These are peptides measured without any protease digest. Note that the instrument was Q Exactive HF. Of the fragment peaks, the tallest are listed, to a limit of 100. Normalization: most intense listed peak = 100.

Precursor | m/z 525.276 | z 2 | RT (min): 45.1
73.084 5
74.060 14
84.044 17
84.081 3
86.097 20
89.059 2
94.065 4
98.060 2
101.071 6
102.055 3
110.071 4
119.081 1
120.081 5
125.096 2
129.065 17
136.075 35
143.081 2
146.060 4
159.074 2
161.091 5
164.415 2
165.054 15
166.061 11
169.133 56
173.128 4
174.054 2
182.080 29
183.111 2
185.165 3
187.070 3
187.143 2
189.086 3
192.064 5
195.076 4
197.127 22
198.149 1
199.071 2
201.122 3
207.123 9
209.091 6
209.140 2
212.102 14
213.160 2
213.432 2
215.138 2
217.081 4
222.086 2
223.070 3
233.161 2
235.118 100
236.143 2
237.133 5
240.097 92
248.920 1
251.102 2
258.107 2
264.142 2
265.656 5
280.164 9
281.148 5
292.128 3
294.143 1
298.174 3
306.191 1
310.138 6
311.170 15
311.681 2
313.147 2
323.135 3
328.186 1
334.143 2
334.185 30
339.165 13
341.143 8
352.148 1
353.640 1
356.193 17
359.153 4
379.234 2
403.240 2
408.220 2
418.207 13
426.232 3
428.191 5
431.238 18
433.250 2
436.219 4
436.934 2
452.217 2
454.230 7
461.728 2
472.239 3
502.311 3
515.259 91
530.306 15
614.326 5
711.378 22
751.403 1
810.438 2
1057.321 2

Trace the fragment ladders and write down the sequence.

The 2+ precursor ion, m/z 525.276, has neutral mass 1048.537 Da.

Reading the y ions from the C-terminus, with water plus a proton (19.018) as the start:
y1 182.080: +163.062 = Y
y2 281.148: +99.068 = V
y3 418.207: +137.059 = H
y4 515.259: +97.052 = P
y5 614.326: +99.067 = V
y6 711.378: +97.052 = P
Difference between MH+ and the last y ion: 338.17 = a gap, not read here

For the b series, read from the N-terminus and start from a proton (1.007):
b? 240.097: +239.090 = a gap, not read here
b? 339.165: +99.068 = V
b? 436.219: +97.054 = P

These steps get as far as <gap 239.090>VPVPHVY, leaving the gaps open.

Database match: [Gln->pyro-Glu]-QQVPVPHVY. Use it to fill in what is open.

239.090 = [Gln->pyro-Glu]-QQ (calculated 239.091)
Whole peptide: calculated 1048.534 Da, measured 1048.537.

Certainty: 99%
Fragment ions:
y1 +Y: 182.08
y2 +V: 281.15
y3 +H: 418.21
y4 +P: 515.26
y5 +V: 614.33
y6 +P: 711.38
y6++: 356.19
b2 +[Gln->pyro-Glu]-QQ: 240.10
b3 +V: 339.17
b4 +P: 436.22
b2-H2O: 222.09
b2-NH3: 223.07
a1: 84.04
a2: 212.10
a3: 311.17
a4: 408.22
internal VP-CO: 169.13
internal VP: 197.13
internal PH-CO: 207.12
internal HV-CO: 209.14
internal PH: 235.12
internal HV: 237.13
internal VPH: 334.19
internal PVPH: 431.24
internal VPHV: 433.25
internal PVPHV: 530.31
immonium Q: 101.07
immonium H: 110.07
immonium Y: 136.08